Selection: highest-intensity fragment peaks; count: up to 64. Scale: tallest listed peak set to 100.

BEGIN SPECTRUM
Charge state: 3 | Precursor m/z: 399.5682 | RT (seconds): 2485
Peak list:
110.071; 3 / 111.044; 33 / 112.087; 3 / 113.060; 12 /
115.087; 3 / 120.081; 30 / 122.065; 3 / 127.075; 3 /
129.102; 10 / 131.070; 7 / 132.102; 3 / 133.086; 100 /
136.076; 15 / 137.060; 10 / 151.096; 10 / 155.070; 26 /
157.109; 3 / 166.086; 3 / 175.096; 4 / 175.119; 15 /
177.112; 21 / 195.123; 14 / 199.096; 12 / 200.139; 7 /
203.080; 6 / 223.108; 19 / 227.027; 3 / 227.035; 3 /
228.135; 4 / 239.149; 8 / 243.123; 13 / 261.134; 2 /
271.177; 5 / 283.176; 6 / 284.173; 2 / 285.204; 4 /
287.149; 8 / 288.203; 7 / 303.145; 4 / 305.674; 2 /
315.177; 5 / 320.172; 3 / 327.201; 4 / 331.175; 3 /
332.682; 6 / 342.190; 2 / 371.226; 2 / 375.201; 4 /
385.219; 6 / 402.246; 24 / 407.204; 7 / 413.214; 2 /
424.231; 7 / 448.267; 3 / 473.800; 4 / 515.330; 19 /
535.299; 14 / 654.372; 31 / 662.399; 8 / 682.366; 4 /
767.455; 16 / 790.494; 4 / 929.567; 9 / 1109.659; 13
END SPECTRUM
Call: SYRKFLNLR 99%
Modified residues: none | Molecular formula: C55H89N17O13 | Monoisotopic mass: 1195.6826 Da | Precursor error: +0.2 ppm | From protein: SHC SH2 domain-binding protein 1 (SHCBP1, Q8NEM2) | Position in protein: 257-265 | Precursor neutral mass: 1195.683 Da | Stretches of unproven order: none
Peak annotations:
a5 654.372
F immonium 120.081
y3 402.246
y4 515.330
a2 223.108
Y immonium 136.076
y1 175.119
b4 535.299
y8 1109.659
y7-NH3 929.567
y5 662.399
y2 288.203
b3 407.204
b5-H2O++ 332.682
y3-NH3 385.219
y2-NH3 271.177
b5 682.366
y6 790.494
int FLN 375.201
y7++ 473.800
int YRK 448.267
y1-H2O 157.109
R-NH3 immonium 112.087

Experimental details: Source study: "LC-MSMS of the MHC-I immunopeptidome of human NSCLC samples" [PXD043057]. The analysed material came from Homo sapiens. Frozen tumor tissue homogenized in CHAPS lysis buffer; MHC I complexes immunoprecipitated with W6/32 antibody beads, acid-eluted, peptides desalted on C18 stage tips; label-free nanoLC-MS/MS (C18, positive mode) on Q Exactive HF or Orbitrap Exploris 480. Conditions of this sample: material: lung tumor tissue; clinical group: non-small cell lung carcinoma; extract: MHC class I immunoprecipitation (W6/32), eluted peptides. Digestion: none; peptides measured without protease treatment.